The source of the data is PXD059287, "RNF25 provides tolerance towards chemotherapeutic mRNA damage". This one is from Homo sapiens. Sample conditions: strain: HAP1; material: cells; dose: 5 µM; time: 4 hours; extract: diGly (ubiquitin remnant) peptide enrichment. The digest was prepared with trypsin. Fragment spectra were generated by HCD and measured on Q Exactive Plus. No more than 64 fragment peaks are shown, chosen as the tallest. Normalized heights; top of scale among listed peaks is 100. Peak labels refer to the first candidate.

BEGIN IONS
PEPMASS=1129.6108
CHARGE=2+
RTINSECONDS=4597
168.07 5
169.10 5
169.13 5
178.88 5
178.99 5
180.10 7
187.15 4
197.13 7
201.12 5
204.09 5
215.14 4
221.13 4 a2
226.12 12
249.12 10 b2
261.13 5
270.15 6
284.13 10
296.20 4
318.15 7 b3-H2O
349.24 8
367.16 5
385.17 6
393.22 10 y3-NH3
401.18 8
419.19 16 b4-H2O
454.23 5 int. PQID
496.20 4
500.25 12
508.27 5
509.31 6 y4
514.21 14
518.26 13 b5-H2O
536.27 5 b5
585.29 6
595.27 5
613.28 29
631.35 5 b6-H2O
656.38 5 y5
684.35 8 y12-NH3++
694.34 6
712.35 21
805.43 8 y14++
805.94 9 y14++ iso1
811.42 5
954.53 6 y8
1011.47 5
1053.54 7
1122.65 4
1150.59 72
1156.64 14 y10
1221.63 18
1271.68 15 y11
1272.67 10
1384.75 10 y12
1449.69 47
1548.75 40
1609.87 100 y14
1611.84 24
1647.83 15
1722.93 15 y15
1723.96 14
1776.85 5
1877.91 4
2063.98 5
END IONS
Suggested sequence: TFSTVLPQIDTTGQLFVQTR(+6.02)
Chance of being right: 90%
Runners-up: -
PTMs: a heavy SILAC label on R20 | Error: +0.9 ppm | Backbone bonds with an ion: 9 of 19 | Protein match: Acyl-CoA dehydrogenase family member 11 (ACAD11, Q709F0) | Position in protein: 358-377 | Residues whose order the peaks leave open: T1-F2, S3-V5, P7-Q8, G13-L15, V17-R20